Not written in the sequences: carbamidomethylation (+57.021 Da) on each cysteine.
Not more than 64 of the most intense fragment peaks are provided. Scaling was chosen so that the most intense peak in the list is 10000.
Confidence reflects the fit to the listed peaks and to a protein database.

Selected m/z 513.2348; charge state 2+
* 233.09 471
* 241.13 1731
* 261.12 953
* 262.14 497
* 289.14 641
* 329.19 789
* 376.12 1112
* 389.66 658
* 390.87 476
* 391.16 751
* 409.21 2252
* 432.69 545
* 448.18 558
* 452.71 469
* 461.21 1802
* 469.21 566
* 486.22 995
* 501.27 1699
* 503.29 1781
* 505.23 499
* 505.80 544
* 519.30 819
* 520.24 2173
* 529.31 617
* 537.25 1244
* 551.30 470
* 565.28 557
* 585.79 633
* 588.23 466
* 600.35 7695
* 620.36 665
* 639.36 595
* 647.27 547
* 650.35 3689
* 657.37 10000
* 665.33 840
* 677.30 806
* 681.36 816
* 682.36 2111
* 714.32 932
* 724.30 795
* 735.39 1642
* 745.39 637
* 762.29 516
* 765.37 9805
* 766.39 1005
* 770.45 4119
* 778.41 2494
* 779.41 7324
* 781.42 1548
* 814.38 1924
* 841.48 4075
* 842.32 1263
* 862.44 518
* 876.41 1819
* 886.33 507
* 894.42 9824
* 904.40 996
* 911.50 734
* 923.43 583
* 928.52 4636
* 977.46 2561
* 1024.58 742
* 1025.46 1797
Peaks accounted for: 262.14 y2+ +DK, 409.21 y3+ +F, 650.35 y5+ +IQ, 765.37 y6+ +D, 894.42 y7+ +E, 376.12 b3+ +MED, 520.24 y4-NH3+, 876.41 y7-H2O+, 233.09 a2+, 1025.46 precursor+, 391.16 QFD internal, 486.22 EDIQ internal
What it could be:
1) MEDIQFDK, probability 99%
PTMs: none
Monoisotopic mass: 1024.4535 Da
Precursor mass error: +1.5 ppm
Share of listed intensity explained: 30%
Backbone bonds with an ion: 5 of 7
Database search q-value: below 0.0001

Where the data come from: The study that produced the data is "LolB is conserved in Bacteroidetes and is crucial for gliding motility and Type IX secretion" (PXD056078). The sample comes from Flavobacterium johnsoniae. enzyme=trypsin. The mass spectrometer was timsTOF Pro.